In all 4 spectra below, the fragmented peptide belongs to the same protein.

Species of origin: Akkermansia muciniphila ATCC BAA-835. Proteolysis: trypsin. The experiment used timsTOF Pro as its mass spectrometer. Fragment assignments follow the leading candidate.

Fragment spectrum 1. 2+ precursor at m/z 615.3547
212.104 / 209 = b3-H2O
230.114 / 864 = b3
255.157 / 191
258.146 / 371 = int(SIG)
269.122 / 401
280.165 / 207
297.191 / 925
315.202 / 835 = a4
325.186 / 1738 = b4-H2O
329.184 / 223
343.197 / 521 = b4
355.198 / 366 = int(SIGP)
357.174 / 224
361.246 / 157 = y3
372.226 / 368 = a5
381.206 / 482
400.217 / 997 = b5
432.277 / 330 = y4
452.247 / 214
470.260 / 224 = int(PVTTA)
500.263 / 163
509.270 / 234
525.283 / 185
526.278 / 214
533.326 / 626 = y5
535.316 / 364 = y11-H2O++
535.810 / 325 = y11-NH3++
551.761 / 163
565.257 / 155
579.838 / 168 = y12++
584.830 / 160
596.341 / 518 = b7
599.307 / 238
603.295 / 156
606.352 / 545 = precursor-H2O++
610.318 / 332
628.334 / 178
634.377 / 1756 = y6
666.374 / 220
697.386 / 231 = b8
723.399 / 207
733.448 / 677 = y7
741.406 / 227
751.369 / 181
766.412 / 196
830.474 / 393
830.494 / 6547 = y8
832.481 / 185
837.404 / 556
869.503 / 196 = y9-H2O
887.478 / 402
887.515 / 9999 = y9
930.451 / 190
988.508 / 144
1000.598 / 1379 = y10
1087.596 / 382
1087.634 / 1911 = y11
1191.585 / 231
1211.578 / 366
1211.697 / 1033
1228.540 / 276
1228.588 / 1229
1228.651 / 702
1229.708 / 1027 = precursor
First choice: AASIGPVTTATLK - secure, 99%

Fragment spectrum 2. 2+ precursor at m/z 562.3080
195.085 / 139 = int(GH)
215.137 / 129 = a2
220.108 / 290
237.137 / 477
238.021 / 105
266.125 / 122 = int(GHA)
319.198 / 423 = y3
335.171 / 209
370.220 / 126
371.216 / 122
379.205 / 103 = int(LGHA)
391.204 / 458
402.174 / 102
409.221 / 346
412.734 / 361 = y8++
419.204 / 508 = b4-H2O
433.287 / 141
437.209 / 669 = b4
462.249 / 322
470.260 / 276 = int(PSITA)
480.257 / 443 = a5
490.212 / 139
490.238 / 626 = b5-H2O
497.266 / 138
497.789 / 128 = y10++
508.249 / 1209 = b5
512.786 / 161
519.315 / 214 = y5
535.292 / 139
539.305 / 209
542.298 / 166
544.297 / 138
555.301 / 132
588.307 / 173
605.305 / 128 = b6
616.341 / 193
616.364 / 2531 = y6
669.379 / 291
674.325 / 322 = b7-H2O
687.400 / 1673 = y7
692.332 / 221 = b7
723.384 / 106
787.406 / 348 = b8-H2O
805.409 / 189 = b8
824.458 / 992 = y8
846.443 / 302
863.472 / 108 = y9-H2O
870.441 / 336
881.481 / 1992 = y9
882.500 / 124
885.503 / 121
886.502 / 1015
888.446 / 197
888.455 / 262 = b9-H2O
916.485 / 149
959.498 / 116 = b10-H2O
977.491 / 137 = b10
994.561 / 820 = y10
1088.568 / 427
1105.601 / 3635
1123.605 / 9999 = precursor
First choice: ELGHAPSITAK - secure, 99%

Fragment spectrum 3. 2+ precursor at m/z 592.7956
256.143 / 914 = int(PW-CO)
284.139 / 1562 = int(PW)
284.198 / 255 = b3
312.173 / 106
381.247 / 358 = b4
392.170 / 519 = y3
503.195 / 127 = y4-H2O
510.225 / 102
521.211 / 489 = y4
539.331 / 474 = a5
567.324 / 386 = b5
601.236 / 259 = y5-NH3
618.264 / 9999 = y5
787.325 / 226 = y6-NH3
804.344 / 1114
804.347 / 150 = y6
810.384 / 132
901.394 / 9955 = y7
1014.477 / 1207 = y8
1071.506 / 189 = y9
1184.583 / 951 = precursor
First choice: LGLPWPEGC[+57.0215]R - secure, 99%

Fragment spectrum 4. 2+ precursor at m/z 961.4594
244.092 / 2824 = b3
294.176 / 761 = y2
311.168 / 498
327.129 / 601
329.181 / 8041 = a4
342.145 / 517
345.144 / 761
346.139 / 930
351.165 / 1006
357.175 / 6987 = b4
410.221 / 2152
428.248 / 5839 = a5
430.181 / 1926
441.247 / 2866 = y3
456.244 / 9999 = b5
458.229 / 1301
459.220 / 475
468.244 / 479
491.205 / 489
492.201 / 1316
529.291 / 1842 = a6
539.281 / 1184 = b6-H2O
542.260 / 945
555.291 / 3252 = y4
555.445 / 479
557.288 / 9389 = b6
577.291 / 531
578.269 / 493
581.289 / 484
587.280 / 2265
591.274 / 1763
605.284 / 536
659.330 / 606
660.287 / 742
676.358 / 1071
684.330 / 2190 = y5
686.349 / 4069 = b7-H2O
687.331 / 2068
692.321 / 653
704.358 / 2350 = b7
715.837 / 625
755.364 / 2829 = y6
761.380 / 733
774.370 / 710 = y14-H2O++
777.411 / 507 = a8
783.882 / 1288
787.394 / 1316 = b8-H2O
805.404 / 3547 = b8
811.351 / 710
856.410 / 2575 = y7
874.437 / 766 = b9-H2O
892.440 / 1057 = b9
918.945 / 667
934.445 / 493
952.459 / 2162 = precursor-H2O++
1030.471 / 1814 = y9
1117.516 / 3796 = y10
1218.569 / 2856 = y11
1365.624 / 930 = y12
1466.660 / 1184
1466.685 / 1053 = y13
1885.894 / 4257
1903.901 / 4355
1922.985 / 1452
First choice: GADIVTFTSSSTAENFFK - secure, 99%

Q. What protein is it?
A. uroporphyrinogen-III C-methyltransferase (Amuc_0896, B2UQJ4).

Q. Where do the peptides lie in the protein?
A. GADIVTFTSSSTAENFFK (438-455), LGLPWPEGCR (456-465), AASIGPVTTATLK (466-478), ELGHAPSITAK (479-489).

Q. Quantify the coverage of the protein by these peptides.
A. 10% coverage, from 52 of 506 residues.